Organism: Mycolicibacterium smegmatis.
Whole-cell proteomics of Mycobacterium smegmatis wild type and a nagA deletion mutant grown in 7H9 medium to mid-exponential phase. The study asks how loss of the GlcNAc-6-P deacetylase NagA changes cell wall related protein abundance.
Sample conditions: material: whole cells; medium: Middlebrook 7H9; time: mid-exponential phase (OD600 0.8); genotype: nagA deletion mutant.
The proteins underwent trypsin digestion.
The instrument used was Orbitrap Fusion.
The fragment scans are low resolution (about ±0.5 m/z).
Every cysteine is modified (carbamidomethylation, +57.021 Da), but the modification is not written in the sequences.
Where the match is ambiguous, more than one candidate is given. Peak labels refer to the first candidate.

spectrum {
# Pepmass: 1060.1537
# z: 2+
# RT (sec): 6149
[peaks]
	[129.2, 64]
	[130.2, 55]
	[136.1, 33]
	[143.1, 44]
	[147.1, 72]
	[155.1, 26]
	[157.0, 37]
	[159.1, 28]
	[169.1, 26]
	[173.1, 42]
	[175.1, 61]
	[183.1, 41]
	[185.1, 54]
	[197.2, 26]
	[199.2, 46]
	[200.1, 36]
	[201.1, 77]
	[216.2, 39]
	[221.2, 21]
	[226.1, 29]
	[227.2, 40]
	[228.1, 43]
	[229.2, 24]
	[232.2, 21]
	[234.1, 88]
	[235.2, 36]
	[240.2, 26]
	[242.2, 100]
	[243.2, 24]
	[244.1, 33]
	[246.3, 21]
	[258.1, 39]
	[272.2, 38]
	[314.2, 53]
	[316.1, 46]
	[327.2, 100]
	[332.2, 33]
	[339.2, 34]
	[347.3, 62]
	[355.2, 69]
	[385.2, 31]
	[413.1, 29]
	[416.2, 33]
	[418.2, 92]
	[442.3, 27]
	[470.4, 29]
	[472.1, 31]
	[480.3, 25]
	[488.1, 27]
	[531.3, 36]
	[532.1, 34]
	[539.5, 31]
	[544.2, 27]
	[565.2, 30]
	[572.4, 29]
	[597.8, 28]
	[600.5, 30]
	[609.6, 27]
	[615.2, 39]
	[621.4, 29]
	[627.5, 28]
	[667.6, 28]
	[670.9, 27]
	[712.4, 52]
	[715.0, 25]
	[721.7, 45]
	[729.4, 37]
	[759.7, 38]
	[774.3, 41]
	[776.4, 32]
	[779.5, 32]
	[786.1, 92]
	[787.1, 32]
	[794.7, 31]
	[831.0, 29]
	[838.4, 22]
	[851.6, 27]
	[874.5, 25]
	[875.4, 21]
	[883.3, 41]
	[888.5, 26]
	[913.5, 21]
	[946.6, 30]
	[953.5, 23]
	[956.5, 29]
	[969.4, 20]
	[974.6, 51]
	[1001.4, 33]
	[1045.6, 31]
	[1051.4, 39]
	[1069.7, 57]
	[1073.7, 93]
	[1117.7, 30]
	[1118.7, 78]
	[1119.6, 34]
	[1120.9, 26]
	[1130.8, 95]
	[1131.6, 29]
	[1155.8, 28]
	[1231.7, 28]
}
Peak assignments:
ion	m/z
y1 +K	147.1
y2 +S	234.1
y3 +L	347.3
y4 +A	418.2
y5 +L	531.3
y7 +TF	779.5
y17++	883.3
b2 +AL	185.1
b3 +G	242.2
b4 +I	355.2
b8	776.4
b10 +VV	974.6
b11 +V	1073.7
b12 +G	1130.8
b14++ +PI	670.9
b17++ +TFL	851.6
p-H2O++	1051.4
b12 13C	1131.6
Assignment: ALGIPARPVVVGPITFLALSK
Confidence in the match: very strong, 99%
Modifications: none
Error: -0.0 ppm
Intensity explained: 26%
Protein: 5-methyltetrahydropteroyltriglutamate--homocysteine methyltransferase (metE, A0R6Q9)
Position in protein: 164-184
Organism: Mycolicibacterium smegmatis
Order not fixed by the main ion series: A1-L2, P5-P8, P13-I14, T15-F16